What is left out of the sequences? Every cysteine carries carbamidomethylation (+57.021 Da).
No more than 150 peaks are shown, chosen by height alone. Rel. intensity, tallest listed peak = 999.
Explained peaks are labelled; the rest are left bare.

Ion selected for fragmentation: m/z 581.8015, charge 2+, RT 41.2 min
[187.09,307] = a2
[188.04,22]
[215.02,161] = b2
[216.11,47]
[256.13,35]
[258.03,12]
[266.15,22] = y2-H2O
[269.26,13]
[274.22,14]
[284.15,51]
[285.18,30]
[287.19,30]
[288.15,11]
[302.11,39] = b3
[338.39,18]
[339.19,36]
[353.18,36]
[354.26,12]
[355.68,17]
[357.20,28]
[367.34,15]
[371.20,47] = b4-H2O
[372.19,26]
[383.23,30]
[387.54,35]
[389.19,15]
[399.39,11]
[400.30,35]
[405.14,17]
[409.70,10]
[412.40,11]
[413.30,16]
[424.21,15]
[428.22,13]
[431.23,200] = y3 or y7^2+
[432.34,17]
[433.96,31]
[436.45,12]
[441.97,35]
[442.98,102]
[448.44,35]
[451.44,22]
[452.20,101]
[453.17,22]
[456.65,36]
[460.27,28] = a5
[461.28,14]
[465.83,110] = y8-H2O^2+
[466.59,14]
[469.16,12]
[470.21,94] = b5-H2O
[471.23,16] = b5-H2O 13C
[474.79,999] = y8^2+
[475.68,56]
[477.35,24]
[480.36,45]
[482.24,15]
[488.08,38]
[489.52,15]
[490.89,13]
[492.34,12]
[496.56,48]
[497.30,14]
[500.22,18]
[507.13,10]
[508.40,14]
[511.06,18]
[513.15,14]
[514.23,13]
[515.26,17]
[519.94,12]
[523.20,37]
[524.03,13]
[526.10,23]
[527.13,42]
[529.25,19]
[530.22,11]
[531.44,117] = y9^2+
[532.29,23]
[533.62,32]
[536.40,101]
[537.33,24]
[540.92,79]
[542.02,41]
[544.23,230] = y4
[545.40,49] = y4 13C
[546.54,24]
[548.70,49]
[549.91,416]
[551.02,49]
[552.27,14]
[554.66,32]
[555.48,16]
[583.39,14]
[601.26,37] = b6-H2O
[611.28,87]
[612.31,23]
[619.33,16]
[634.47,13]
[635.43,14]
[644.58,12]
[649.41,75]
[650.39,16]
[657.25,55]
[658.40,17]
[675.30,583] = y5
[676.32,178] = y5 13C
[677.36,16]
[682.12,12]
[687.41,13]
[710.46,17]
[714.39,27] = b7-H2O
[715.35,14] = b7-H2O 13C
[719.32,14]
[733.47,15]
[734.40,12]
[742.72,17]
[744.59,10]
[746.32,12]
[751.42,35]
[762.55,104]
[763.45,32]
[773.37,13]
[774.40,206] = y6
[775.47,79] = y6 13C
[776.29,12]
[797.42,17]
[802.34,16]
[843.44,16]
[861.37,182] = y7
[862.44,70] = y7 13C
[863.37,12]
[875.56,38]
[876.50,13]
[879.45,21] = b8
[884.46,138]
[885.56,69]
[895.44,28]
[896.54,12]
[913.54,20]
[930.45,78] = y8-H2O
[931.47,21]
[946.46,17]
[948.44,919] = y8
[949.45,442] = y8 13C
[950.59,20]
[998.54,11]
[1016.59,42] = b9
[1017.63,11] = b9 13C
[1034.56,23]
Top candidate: TISSVMIM[Oxidation]HK (confidence 99%)
Modifications: oxidation on M8; Intensity explained: 59%; Cleavages seen: 8 of 9; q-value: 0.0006; Protein's organism: Mesomycoplasma hyopneumoniae; Precursor neutral mass: 1161.588 Da; Residues whose order the peaks leave open: I7-M8

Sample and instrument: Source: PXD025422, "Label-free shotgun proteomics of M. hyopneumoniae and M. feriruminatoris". Species in the dataset: Mesomycoplasma hyopneumoniae 232 and Mycoplasma feriruminatoris. Experimental condition: strain: 232; material: cells; medium: Hayflick medium without glucose with 0.5% sodium pyruvate; time: 48 h growth. Peptides were produced with trypsin as the protease. Data were collected with CID fragmentation on LTQ Orbitrap Velos. MS2 resolution: low (0.5 m/z tolerance).